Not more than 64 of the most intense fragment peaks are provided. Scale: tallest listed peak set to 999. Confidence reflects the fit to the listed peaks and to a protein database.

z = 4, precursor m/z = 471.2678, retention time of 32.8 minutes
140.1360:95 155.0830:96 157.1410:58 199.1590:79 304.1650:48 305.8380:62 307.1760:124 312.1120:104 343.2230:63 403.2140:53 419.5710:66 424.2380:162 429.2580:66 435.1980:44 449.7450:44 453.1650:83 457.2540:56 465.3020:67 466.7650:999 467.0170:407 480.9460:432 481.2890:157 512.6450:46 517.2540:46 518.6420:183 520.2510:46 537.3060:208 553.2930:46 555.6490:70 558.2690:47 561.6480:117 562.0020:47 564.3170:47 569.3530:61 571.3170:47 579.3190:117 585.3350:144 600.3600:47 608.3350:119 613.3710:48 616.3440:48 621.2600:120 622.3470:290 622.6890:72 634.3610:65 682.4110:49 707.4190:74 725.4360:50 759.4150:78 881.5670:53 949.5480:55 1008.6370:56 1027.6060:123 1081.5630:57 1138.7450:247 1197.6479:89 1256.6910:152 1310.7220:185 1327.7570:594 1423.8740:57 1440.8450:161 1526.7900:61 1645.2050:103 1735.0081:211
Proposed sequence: QAELLAVIERLGRERE
Match confidence: firm
Modified residues: none; Chemical formula: C80H140N26O26; Precursor error: -0.6 ppm; Explained intensity: 61%; Bond coverage: 11 of 15; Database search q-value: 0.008; Source protein: GTPase IMAP family member 5 (GIMAP5, Q96F15); Protein positions: 200-215; Precursor neutral mass: 1881.042 Da; Residues the ladder does not order: I8-E9, L11-E14
Peaks accounted for: [(304.1650, "y(2)"), (305.8380, "y(7)^3"), (312.1120, "b(3)-NH3"), (419.5710, "y(10)^3"), (449.7450, "y(7)-NH3^2"), (466.7650, "precursor-H2O^4"), (467.0170, "precursor-NH3^4"), (480.9460, "y(12)^3"), (481.2890, "y(12)^3 M+1"), (518.6420, "y(13)^3"), (537.3060, "b(5)-H2O"), (561.6480, "y(14)^3"), (571.3170, "y(4)-H2O"), (579.3190, "y(9)^2"), (585.3350, "y(15)^3"), (608.3350, "b(6)-H2O"), (707.4190, "b(7)-H2O"), (725.4360, "b(7)"), (759.4150, "y(6)"), (949.5480, "b(9)-H2O"), (1256.6910, "y(10)"), (1310.7220, "y(11)-NH3"), (1327.7570, "y(11)"), (1440.8450, "y(12)"), (1735.0081, "b(15)")]

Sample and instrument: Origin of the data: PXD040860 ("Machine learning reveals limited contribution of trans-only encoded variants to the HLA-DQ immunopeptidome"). The sample material stems from Homo sapiens. No protease step here; the peptides were measured undigested. Instrument = TripleTOF 5600.